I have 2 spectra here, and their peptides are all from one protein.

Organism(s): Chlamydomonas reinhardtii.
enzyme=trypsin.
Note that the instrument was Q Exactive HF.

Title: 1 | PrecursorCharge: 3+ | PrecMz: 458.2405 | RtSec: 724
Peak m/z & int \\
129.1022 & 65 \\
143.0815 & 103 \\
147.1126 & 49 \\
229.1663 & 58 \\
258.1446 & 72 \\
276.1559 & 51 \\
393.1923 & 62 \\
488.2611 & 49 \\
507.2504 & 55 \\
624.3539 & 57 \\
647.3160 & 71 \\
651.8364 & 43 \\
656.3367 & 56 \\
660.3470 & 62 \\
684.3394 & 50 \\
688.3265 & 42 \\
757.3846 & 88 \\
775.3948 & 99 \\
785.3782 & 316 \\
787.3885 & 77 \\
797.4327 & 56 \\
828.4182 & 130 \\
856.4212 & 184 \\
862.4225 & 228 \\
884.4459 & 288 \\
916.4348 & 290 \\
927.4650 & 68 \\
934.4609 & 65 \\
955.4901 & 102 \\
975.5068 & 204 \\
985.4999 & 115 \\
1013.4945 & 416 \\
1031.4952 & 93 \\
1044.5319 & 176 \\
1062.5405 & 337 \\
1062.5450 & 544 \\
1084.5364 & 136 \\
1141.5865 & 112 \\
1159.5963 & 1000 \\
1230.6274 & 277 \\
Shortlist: {"AAAPSISRDEVEK": "99%"}
Fragment assignments: y1-H2O+ = 129.1022 | b2+ = 143.0815 | y1+ = 147.1126 | y2-H2O+ = 258.1446 | y2+ = 276.1559 | y8++ = 488.2611 | int PSISRD = 656.3367 | y6-H2O+ = 757.3846 | y6+ = 775.3948 | y7+ = 862.4225 | y8+ = 975.5068 | y9-H2O+ = 1044.5319 | y9+ = 1062.5405 | y10-H2O+ = 1141.5865 | y10+ = 1159.5963 | y11+ = 1230.6274

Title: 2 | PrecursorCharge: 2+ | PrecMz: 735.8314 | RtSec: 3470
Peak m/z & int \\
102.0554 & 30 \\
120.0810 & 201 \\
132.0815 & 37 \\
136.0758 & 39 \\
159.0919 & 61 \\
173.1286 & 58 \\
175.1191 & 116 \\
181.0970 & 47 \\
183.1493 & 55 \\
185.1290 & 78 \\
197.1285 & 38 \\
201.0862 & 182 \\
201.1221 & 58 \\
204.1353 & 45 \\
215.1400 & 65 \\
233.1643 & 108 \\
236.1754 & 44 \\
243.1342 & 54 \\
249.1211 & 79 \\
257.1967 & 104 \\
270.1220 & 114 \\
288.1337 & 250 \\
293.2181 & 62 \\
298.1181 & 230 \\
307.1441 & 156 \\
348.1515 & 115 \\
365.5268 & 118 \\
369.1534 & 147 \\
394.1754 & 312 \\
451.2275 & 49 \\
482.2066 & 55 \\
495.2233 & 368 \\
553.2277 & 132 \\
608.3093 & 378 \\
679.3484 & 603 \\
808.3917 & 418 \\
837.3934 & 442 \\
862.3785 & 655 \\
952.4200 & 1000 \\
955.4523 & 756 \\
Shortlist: {"EWAEFEALTSC[+57.0215]K": "99%"}
Fragment assignments: a1+ = 102.0554 | F immonium = 120.0810 | W immonium = 159.0919 | int AL = 185.1290 | int LT-H2O = 197.1285 | int AE = 201.0862 | int LT = 215.1400 | a2+ = 288.1337 | b2-H2O+ = 298.1181 | y2+ = 307.1441 | b3-H2O+ = 369.1534 | y3+ = 394.1754 | y4+ = 495.2233 | y5+ = 608.3093 | y6+ = 679.3484 | y7+ = 808.3917 | y8+ = 955.4523

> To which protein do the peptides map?
transketolase (CHLRE_02g080200v5, A8IAN1).

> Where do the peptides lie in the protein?
AAAPSISRDEVEK (45-57), EWAEFEALTSCK (376-387).

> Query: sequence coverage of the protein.
The covered part amounts to 25 of 718 residues (3%).